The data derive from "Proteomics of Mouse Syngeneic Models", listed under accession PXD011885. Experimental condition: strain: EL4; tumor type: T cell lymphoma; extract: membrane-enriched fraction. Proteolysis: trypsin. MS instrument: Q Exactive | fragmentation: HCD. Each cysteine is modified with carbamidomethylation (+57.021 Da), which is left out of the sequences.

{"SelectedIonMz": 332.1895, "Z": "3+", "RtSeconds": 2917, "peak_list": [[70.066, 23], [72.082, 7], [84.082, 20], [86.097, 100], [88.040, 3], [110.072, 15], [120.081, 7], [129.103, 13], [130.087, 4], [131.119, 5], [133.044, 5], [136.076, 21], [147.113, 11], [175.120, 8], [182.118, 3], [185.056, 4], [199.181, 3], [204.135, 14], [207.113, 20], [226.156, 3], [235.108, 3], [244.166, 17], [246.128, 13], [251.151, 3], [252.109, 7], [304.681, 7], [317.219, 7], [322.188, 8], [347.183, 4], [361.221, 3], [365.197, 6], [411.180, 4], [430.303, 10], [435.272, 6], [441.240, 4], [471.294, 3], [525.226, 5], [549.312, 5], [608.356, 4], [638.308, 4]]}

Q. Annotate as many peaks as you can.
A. immonium P = 70.066 | immonium K-NH3 = 84.082 | immonium L/I = 86.097 | immonium H = 110.072 | y1-H2O = 129.103 | y1-NH3 = 130.087 | immonium C(cam) = 133.044 | y1 = 147.113 | y2-H2O = 226.156 | y2 = 244.166 | a2 = 246.128 | internal LH = 251.151 | internal HN = 252.109 | y5++ = 304.681 | y6++ = 361.221 | internal LHN = 365.197 | internal CLH = 411.180 | y7++ = 441.240 | y4 = 471.294 | internal CLHN = 525.226 | y5 = 608.356 | b5 = 638.308

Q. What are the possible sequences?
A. LCLHNLPK, probability 99%

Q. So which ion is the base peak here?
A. The ion observed at m/z 86.097 is immonium L/I. It represents the immonium ion of leucine or isoleucine.